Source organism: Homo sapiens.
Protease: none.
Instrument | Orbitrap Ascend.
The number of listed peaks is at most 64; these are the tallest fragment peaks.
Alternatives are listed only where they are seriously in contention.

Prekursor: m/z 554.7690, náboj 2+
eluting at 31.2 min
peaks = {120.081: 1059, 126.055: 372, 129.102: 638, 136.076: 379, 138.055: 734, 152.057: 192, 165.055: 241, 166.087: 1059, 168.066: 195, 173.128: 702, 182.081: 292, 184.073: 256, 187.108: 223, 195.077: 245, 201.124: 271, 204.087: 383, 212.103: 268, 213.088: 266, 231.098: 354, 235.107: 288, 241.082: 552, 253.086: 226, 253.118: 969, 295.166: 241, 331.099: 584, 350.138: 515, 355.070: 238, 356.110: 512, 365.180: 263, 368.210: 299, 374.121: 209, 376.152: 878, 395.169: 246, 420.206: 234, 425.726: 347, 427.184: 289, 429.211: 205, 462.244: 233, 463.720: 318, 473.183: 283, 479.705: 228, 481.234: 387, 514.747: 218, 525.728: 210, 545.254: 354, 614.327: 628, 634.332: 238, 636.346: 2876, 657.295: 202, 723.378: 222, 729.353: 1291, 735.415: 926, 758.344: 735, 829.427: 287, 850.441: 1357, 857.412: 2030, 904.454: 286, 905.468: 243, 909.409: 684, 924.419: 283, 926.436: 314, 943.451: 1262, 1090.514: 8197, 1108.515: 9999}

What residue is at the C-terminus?
F, phenylalanine.

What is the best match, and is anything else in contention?
1) EEDVGKREF, probability 0.98

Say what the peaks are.
636.346,y5
850.441,y7
943.451,b8
166.087,y1
120.081,imm F
735.415,y6
241.082,b2-18
356.110,b3-18
481.234,y8-18^2
231.098,a2
425.726,y7^2
463.720,b8-17^2
368.210,y6^2
473.183,b4
374.121,b3

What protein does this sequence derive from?
Protein MAK16 homolog (MAK16, Q9BXY0), residues 212 to 220.

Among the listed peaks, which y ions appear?
y1, y5, y6 and y7.

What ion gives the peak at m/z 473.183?
m/z 473.183 is due to b4, that is, the first 4 residues (EEDV), charge 1+.

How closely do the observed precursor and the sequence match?
The deviation from the calculated m/z of 554.7671 is +3.4 ppm.